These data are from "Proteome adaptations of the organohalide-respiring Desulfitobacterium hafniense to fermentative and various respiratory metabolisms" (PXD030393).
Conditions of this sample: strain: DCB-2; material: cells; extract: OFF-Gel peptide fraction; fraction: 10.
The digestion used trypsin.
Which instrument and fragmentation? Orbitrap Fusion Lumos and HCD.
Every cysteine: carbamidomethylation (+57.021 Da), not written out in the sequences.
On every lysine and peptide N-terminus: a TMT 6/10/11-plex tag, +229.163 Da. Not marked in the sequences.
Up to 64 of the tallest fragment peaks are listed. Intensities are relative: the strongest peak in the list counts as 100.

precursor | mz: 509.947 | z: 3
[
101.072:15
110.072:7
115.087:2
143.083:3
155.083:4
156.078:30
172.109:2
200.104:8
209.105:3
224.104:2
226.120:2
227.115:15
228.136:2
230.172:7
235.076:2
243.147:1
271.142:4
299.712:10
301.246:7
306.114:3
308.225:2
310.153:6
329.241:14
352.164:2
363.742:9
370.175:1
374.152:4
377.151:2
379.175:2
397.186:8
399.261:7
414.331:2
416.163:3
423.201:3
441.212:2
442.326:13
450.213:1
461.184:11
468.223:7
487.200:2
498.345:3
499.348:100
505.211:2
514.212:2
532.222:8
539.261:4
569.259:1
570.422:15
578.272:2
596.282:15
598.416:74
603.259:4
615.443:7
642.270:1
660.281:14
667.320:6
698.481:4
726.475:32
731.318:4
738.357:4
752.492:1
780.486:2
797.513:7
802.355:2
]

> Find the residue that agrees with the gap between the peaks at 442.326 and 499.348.
Observed difference: 57.022. Matching residue: glycine (G). Residue mass: 57.021.

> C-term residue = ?
Histidine (H).

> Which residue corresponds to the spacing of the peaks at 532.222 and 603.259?
The observed gap, 71.037, agrees with the residue mass of alanine (A), 71.037.

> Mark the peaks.
- 499.348: b3
- 598.416: b4
- 726.475: b5
- 156.078: y1
- 570.422: a4
- 227.115: y2
- 101.072: immonium Q
- 596.282: y7-CH4SO
- 329.241: b1
- 660.281: y7
- 442.326: b2
- 461.184: y4
- 532.222: y5
- 200.104: int(QA)
- 397.186: y4-CH4SO
- 797.513: b6
- 468.223: y5-CH4SO
- 230.172: tag ion
- 301.246: a1
- 110.072: immonium H
- 310.153: y3-CH4SO
- 667.320: y8-CH4SO
- 731.318: y8
- 374.152: y3
- 738.357: y9-CH4SO
- 539.261: y6-CH4SO
- 698.481: a5
- 603.259: y6
- 271.142: int(QAA)
- 209.105: y2-H2O
- 143.083: int(AA)
- 306.114: int(ASM(+15.99))
- 115.087: int(AA-CO)
- 802.355: y9
- 377.151: int(AASM(+15.99))
- 172.109: int(QA-CO)
- 780.486: b6-NH3
- 235.076: int(SM(+15.99))
- 514.212: y5-H2O
- 228.136: int(VQ)
- 414.331: a2
- 642.270: y7-H2O

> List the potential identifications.
- VIGVQAAGAASM(+15.99)AH 0.99

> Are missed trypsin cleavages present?
Missed sites: 0.